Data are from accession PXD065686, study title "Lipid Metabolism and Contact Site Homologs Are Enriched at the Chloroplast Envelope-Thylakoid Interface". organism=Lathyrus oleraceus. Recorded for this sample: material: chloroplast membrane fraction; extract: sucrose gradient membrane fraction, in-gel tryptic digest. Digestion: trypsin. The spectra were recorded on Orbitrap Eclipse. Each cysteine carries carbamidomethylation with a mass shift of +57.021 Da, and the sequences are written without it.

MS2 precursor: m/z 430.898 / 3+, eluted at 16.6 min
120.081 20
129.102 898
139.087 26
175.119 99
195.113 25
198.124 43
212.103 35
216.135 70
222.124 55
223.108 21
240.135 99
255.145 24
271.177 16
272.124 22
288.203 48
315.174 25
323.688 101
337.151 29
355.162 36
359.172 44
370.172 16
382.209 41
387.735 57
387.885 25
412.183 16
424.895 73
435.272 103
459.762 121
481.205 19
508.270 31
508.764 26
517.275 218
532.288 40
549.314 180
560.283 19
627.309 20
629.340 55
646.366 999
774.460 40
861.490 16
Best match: EKDGSKPNFLR, probability 99%
Formula: C56H91N17O18; Calculated monoisotopic mass: 1289.6728 Da; Explained intensity: 69%; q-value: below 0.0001; Residues the ladder does not order: none
Peak annotations: 175.119 is y1, 288.203 is y2, 435.272 is y3, 549.314 is y4, 646.366 is y5, 323.688 is y5 2+, 774.460 is y6, 387.735 is y6 2+, 861.490 is y7, 459.762 is y8 2+, 517.275 is y9 2+, 387.885 is y10 3+, 271.177 is y2-NH3, 532.288 is y4-NH3, 629.340 is y5-NH3, 315.174 is y5-NH3 2+, 508.270 is y9-H2O 2+, 508.764 is y9-NH3 2+, 240.135 is b2-H2O, 355.162 is b3-H2O, 412.183 is b4-H2O, 627.309 is b6-H2O, 424.895 is precursor-H2O 3+, 198.124 is internal SK-H2O, 212.103 is internal PN, 216.135 is internal SK, 359.172 is internal PNF, 120.081 is imm F